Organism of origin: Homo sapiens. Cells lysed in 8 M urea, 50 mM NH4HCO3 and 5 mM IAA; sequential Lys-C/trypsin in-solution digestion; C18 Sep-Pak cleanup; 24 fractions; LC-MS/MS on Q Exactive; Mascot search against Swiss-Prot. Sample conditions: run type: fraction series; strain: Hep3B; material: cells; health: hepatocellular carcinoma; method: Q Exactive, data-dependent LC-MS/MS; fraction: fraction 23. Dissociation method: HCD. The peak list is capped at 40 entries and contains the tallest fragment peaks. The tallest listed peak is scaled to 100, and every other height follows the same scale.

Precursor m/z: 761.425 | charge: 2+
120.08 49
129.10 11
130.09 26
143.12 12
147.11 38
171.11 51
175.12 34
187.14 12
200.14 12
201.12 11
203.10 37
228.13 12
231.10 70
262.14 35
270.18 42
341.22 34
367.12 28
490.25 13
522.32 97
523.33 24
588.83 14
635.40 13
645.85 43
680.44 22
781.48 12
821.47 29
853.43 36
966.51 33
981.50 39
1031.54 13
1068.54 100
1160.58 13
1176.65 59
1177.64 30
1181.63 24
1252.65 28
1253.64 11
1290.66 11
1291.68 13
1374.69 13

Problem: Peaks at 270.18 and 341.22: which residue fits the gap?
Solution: The match is alanine (A): gap 71.04, residue mass 71.04.

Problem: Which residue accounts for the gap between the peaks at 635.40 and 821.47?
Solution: For a gap of 186.07, the match is tryptophan (W), with residue mass 186.08.

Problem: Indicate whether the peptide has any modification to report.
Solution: Yes, it bears carbamidomethylation on C7.

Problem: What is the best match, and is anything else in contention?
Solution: GIVALSC(+57.02)WLPLHR
Chance of being right: 99%

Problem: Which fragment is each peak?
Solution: a2 = 143.12 | b2 = 171.11 | y1 = 175.12 | internal-LS = 201.12 | b3 = 270.18 | b4 = 341.22 | y4 = 522.32 | b6-H2O = 523.33 | y5 = 635.40 | y6 = 821.47 | y7 = 981.50 | y8 = 1068.54 | y9 = 1181.63 | y10 = 1252.65

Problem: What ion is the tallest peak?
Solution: It is y8 at m/z 1068.54: the last 8 residues (SCWLPLHR), charge 1+.